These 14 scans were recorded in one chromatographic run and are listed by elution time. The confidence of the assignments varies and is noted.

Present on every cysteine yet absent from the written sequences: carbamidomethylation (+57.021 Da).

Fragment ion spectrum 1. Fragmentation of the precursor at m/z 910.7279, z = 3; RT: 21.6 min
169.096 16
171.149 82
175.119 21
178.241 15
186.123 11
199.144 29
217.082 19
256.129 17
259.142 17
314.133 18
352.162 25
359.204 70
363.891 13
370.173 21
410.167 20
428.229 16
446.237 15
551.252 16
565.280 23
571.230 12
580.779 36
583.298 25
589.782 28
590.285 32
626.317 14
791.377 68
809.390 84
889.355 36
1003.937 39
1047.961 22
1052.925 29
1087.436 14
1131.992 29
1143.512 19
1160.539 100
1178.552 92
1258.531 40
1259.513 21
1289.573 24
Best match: VVNGPASPSESTSEEPGSQPEHS[Phospho]PSR at M+1
Match confidence: 80%
Alternative assignments: VVNGPASPSESTSEEPGS[Phospho]QPEHSPSR at M+1 - 5%
Peak annotations (best match): 1160.539 = y11-H3PO4, 171.149 = a2, 359.204 = y3, 791.377 = y7-H3PO4, 1258.531 = y11, 1003.937 = y19-H3PO4²⁺, 889.355 = y7, 580.779 = y11-H3PO4²⁺, 199.144 = b2, 1052.925 = y19²⁺, 565.280 = y5-H3PO4, 370.173 = PGSQ internal, 175.119 = y1, 217.082 = SE internal, 314.133 = PSE internal, 256.129 = PAS internal, 428.229 = y4-H3PO4, 169.096 = PA internal

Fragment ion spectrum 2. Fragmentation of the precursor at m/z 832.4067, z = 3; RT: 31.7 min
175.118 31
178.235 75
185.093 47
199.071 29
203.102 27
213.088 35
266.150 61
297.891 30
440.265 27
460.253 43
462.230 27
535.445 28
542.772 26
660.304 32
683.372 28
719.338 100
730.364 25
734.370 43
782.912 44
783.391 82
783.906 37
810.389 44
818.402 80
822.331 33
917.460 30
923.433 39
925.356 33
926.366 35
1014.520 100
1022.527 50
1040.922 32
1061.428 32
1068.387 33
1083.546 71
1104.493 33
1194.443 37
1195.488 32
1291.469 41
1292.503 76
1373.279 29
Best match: AKTDHGAEIVYKS[Phospho]PVVSGDTSPR at M+1
Match confidence: 85%
Formula: C104H169N30O39P | Monoisotopic mass: 2493.1901 Da | Residues whose order the peaks leave open: A1-E8, Y11-S13, S17-D19, T20-P22
Peak annotations: 719.338 = y7, 1014.520 = y10, 818.402 = y8, 1083.546 = y11-H3PO4, 1022.527 = b10, 810.389 = b8, 460.253 = y4, 923.433 = b17-NH3²⁺, 175.118 = y1, 917.460 = y9, 462.230 = b9²⁺

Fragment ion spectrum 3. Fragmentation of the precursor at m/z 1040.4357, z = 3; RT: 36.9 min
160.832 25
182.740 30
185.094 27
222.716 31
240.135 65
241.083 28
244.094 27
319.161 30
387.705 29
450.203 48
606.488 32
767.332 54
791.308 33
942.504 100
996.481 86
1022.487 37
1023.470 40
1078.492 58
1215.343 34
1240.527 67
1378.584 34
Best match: SSSSTTASSS[Phospho]PSTVVHSAHSEAADSTEMGDK at M+1
Match confidence: 20%
Alternative assignments: SSSSTTAS[Phospho]SSPSTVVHSAHSEAADSTEMGDK at M+1 - 5%; SSS[Phospho]STTASSSPSTVVHSAHSEAADSTEMGDK at M+1 - 5%; S[Phospho]SSSTTASSSPSTVVHSAHSEAADSTEMGDK at M+1 - 5%
Peak annotations (best match): 1078.492 = y21²⁺, 767.332 = y7, 450.203 = y4, 319.161 = y3, 244.094 = b3-H2O

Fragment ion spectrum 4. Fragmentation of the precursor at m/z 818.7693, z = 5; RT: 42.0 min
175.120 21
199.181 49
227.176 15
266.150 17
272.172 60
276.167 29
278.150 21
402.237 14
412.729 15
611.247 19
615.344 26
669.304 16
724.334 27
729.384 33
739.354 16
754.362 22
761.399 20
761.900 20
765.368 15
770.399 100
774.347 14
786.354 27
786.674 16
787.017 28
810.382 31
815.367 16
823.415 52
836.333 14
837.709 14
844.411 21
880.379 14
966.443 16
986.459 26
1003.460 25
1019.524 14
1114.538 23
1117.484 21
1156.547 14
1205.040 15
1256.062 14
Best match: IISAHGCKVDNSSLTGESEPQTRS[Phospho]PDCTHDNPLETR at M+1
Match confidence: 60%
Alternative assignments: IISAHGCKVDNSSLTGESEPQTRSPDCT[Phospho]HDNPLETR at M+1 - 10%; IISAHGCKVDNSSLTGESEPQT[Phospho]RSPDCTHDNPLETR at M+1 - 10%
Peak annotations (best match): 823.415 = b23³⁺, 199.181 = a2, 729.384 = y6, 276.167 = y2, 615.344 = y5, 1003.460 = y17-H3PO4²⁺, 1117.484 = y29³⁺, 175.120 = y1, 844.411 = y7, 739.354 = b7, 227.176 = b2, 1156.547 = b22²⁺, 880.379 = y14-H2O²⁺

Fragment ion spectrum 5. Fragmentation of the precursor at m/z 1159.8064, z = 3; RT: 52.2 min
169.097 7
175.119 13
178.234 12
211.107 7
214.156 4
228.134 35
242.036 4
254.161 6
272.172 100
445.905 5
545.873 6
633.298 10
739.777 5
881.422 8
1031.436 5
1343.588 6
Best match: VQIPVS[Phospho]HPDPEPVSDNEDDS[Phospho]YDEEVHDPR at M+1
Match confidence: 20%
Alternative assignments: VQIPVS[Phospho]HPDPEPVS[Phospho]DNEDDSYDEEVHDPR at M+1 - 15%; VQIPVSHPDPEPVS[Phospho]DNEDDS[Phospho]YDEEVHDPR at M+1 - 10%
Peak annotations (best match): 272.172 = y2, 228.134 = b2, 175.119 = y1, 881.422 = y7, 211.107 = b2-NH3, 254.161 = y2-H2O

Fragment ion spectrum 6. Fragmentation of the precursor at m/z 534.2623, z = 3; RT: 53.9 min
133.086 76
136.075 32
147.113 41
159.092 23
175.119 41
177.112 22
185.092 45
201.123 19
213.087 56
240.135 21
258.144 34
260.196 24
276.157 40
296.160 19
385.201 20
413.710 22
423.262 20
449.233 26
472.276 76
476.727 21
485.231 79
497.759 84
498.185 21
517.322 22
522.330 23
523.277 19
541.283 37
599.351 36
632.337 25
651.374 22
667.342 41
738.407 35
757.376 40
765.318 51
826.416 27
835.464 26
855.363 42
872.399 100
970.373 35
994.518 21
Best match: SGS[Phospho]PKLDPSEVYLK at M+1
Match confidence: 75%
Alternative assignments: S[Phospho]GSPKLDPSEVYLK at M+1 - 25%
Peak annotations (best match): 765.318 = b7, 147.113 = y1, 667.342 = b7-H3PO4, 738.407 = y6, 136.075 = immonium Y, 835.464 = y7, 260.196 = y2, 522.330 = y4, 651.374 = y5, 423.262 = y3, 523.277 = y9-H2O²⁺

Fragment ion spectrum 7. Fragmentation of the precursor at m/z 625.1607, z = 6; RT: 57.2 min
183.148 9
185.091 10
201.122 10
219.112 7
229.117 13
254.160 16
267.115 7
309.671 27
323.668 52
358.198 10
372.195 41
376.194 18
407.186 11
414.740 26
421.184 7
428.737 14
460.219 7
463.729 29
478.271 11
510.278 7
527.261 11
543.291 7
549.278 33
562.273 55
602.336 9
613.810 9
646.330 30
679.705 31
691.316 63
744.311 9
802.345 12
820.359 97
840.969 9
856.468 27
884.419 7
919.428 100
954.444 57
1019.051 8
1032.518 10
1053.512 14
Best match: unknown

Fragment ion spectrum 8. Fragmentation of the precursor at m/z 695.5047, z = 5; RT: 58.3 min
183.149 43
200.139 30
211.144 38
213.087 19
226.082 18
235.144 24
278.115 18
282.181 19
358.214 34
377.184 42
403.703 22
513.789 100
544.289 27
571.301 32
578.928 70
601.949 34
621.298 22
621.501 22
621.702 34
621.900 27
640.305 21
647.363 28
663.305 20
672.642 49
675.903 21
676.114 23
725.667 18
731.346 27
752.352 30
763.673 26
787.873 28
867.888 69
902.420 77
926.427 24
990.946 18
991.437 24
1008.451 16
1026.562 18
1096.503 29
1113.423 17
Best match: SSS[Phospho]PTSHWKPLAPDPS[Phospho]DDEHDPVDSISRPR at M+1
Match confidence: 30%
Alternative assignments: S[Phospho]SSPTSHWKPLAPDPS[Phospho]DDEHDPVDSISRPR at M+1 - 10%; SS[Phospho]SPTSHWKPLAPDPS[Phospho]DDEHDPVDSISRPR at M+1 - 10%; SSSPTS[Phospho]HWKPLAPDPS[Phospho]DDEHDPVDSISRPR at M+1 - 5%
Peak annotations (best match): 513.789 = y9²⁺, 902.420 = y16-H3PO4²⁺, 358.214 = y6²⁺, 571.301 = y10²⁺, 282.181 = PLA internal, 1026.562 = y9, 1008.451 = y18-H3PO4²⁺

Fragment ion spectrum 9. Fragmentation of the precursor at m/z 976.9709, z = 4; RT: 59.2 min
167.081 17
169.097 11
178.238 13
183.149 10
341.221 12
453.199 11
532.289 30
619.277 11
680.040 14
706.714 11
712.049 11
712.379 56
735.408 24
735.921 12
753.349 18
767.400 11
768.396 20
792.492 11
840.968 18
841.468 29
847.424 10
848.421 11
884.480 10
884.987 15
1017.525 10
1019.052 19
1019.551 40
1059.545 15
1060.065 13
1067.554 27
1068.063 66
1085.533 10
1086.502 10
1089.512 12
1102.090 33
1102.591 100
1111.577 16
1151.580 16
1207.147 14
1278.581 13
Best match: IAKTPS[Phospho]PPEEPS[Phospho]PLPS[Phospho]PTASPNHTLAPASPAPVRPR
Match confidence: 20%
Alternative assignments: IAKT[Phospho]PSPPEEPS[Phospho]PLPS[Phospho]PTASPNHTLAPASPAPVRPR - 20%; IAKT[Phospho]PS[Phospho]PPEEPSPLPS[Phospho]PTASPNHTLAPASPAPVRPR - 15%
Peak annotations (best match): 1019.551 = y20²⁺+i, 1102.090 = y22-H3PO4²⁺, 841.468 = y16²⁺+i, 735.408 = y14²⁺, 1019.052 = y20²⁺, 840.968 = y16²⁺, 884.987 = y17²⁺+i, 1207.147 = y24-H3PO4²⁺, 792.492 = y7, 884.480 = y17²⁺

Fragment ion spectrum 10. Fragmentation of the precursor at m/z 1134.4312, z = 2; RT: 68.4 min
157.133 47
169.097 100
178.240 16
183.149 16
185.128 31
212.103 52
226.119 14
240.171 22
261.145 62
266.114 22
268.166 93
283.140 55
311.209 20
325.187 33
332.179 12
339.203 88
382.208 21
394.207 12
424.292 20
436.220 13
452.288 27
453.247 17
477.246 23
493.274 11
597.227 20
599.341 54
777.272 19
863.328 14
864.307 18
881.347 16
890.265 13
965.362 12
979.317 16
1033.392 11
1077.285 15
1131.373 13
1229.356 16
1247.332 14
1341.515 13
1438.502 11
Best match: EAAGGNDS[Phospho]S[Phospho]GATS[Phospho]PINPAVALE
Match confidence: 50%
Peak annotations: 261.145 = y2, 599.341 = y6, 597.227 = b7-H2O, 979.317 = b11-H3PO4, 1077.285 = b11, 332.179 = y3

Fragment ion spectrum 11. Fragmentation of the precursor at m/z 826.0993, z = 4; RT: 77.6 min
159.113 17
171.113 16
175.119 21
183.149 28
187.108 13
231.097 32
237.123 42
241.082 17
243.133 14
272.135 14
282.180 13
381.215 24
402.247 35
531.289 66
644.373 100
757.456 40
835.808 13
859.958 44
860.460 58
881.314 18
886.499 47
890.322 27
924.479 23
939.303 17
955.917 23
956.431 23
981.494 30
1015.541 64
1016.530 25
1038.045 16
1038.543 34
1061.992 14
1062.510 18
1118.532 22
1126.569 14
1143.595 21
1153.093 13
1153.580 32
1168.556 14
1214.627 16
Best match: SVVNS[Phospho]PHHS[Phospho]TQS[Phospho]DTCPLAQEEILEINR
Match confidence: 25%
Alternative assignments: SVVNS[Phospho]PHHS[Phospho]T[Phospho]QSDTCPLAQEEILEINR - 15%; SVVNS[Phospho]PHHST[Phospho]QS[Phospho]DTCPLAQEEILEINR - 15%; SVVNS[Phospho]PHHSTQS[Phospho]DT[Phospho]CPLAQEEILEINR - 5%
Peak annotations (best match): 644.373 = y5, 531.289 = y4, 1015.541 = y8, 886.499 = y7, 757.456 = y6, 402.247 = y3, 890.322 = b15-H3PO4²⁺, 1143.595 = y9, 175.119 = y1, 939.303 = b15²⁺, 159.113 = a2, 1214.627 = y10, 1126.569 = y9-NH3, 272.135 = y2-NH3, 243.133 = EI internal, 282.180 = PLA internal, 187.108 = b2

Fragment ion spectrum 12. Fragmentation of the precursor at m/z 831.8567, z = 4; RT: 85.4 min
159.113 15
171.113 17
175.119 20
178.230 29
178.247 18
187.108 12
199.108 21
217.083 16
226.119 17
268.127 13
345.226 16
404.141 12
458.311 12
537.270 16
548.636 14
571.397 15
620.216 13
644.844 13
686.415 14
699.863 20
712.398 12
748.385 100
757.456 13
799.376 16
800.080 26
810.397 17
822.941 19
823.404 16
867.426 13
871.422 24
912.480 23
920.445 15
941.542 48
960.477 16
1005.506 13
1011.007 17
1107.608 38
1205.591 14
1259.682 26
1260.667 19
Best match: DTSSNDINGGVEPT[Phospho]PS[Phospho]TVSTPS[Phospho]PSADLLGLR
Match confidence: 20%
Alternative assignments: DTSSNDINGGVEPT[Phospho]PSTVST[Phospho]PS[Phospho]PSADLLGLR - 15%; DTSSNDINGGVEPT[Phospho]PST[Phospho]VSTPS[Phospho]PSADLLGLR - 10%; DTSSNDINGGVEPT[Phospho]PSTVS[Phospho]TPS[Phospho]PSADLLGLR - 10%
Peak annotations (best match): 941.542 = y9, 1107.608 = y11-H3PO4, 175.119 = y1, 345.226 = y3, 217.083 = b2, 571.397 = y5, 686.415 = y6, 1205.591 = y11, 757.456 = y7, 620.216 = b6, 458.311 = y4, 404.141 = SSND internal

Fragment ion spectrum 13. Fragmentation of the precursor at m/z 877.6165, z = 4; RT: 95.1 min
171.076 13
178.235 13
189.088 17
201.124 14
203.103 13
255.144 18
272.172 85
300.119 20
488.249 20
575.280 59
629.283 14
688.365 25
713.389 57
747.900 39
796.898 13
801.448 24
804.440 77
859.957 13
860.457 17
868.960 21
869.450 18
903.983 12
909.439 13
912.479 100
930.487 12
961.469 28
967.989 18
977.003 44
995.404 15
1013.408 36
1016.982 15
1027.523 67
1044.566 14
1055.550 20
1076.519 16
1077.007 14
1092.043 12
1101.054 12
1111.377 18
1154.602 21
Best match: STEES[Phospho]LS[Phospho]EDAFTESELS[Phospho]PIREELLSSEPR
Match confidence: 65%
Alternative assignments: S[Phospho]TEESLS[Phospho]EDAFTESELS[Phospho]PIREELLSSEPR - 10%; ST[Phospho]EESLS[Phospho]EDAFTESELS[Phospho]PIREELLSSEPR - 10%
Peak annotations (best match): 912.479 = y8-H2O, 272.172 = y2, 804.440 = y14-H3PO4²⁺, 1027.523 = y18-H3PO4²⁺, 575.280 = y5, 713.389 = y12²⁺, 977.003 = y17-H3PO4²⁺, 747.900 = y13-H3PO4²⁺, 961.469 = y16²⁺, 688.365 = y6, 801.448 = y7, 868.960 = y15-H3PO4²⁺, 300.119 = b3-H2O, 488.249 = y4, 1111.377 = b10-H3PO4, 255.144 = y2-NH3, 189.088 = b2, 1076.519 = y18²⁺, 1016.982 = y17-H2O²⁺, 201.124 = LS internal, 629.283 = b6-H3PO4, 171.076 = b2-H2O, 909.439 = y15-NH3²⁺, 930.487 = y8, 1101.054 = y19-H3PO4²⁺

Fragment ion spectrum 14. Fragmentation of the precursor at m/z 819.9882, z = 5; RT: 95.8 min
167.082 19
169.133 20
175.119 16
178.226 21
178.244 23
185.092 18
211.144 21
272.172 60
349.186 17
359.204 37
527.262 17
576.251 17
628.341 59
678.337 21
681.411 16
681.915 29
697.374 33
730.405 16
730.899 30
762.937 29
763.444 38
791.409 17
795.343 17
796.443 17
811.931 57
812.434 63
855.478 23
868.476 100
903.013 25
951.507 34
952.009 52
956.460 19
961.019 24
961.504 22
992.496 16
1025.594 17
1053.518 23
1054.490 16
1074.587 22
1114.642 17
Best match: RLS[Phospho]LQLPILHHAYLPSIGGVDASCVS[Phospho]PCVS[Phospho]PTASPR
Match confidence: 55%
Alternative assignments: RLS[Phospho]LQLPILHHAYLPS[Phospho]IGGVDASCVSPCVS[Phospho]PTASPR - 20%; RLS[Phospho]LQLPILHHAYLPSIGGVDAS[Phospho]CVSPCVS[Phospho]PTASPR - 10%
Peak annotations (best match): 868.476 = b14²⁺, 812.434 = b13²⁺+i, 272.172 = y2, 628.341 = y6, 811.931 = b13²⁺, 952.009 = b16-NH3²⁺, 763.444 = b13-H3PO4²⁺+i, 359.204 = y3, 951.507 = b16-H2O²⁺, 697.374 = b18³⁺, 762.937 = b13-H3PO4²⁺, 1053.518 = y10-H3PO4, 211.144 = LP internal, 678.337 = b5, 167.082 = PS-H2O internal, 956.460 = y9-H3PO4, 185.092 = PS internal, 791.409 = b6, 1114.642 = b9, 349.186 = y7-H3PO4²⁺, 796.443 = y8-H3PO4, 576.251 = y10²⁺, 795.343 = y7, 527.262 = y10-H3PO4²⁺, 730.405 = b12²⁺, 681.411 = b12-H3PO4²⁺, 175.119 = y1

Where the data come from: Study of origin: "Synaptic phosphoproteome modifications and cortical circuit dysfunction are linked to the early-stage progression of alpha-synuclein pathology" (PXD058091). The analysed material came from Mus musculus. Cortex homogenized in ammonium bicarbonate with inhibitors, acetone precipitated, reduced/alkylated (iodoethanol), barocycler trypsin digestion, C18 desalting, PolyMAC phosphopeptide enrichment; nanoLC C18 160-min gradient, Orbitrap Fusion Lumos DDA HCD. Recorded for this sample: strain: C57; material: sensorimotor cortex homogenate; treatment: monomeric alpha-synuclein (control); time: 3 months post-injection; extract: phosphopeptide enrichment (PolyMAC). The digesting enzyme was trypsin. Recorded with HCD fragmentation (instrument: Orbitrap Fusion Lumos).